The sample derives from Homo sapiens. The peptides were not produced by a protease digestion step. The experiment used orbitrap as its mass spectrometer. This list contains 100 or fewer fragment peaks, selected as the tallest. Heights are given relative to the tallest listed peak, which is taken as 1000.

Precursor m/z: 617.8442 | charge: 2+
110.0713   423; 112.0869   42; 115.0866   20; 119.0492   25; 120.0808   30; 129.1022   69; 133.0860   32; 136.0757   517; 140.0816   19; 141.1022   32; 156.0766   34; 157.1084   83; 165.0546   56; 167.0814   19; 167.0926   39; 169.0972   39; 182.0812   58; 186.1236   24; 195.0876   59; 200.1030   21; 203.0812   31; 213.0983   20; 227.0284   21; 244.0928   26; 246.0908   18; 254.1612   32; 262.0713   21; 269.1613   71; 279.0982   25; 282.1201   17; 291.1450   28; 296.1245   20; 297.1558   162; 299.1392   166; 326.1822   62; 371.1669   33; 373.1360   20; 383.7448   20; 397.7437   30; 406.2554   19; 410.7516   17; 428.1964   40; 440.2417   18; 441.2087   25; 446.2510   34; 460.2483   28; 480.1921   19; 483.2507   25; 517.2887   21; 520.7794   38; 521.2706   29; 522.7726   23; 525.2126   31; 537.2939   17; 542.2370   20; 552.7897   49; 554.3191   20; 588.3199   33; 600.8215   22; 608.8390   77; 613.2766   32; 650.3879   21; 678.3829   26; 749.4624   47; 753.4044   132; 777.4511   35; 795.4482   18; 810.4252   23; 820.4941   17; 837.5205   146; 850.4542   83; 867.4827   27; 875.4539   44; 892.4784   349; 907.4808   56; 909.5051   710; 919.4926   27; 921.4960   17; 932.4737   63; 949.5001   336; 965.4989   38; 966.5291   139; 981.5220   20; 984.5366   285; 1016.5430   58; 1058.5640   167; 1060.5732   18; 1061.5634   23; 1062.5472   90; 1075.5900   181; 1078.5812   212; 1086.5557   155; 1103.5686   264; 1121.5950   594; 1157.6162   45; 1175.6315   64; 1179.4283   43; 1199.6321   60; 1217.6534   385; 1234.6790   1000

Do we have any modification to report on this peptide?
No.

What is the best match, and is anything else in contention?
1) RPWRVVDGHL, near certain

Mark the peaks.
110.07	immonium H
112.09	immonium R-NH3
254.16	b2
269.16	y2
326.18	y3
397.74	b6^2
440.24	b3
441.21	y4
446.25	b7-H2O^2
608.84	parent-H2O^2
678.38	b5-NH3
753.40	internal PWRVVD
777.45	b6-NH3
795.45	y7
892.48	b7-NH3
909.51	b7
949.50	b8-NH3
966.53	b8
981.52	y8
1060.57	y9-H2O
1061.56	y9-NH3
1078.58	y9
1086.56	b9-NH3
1234.68	parent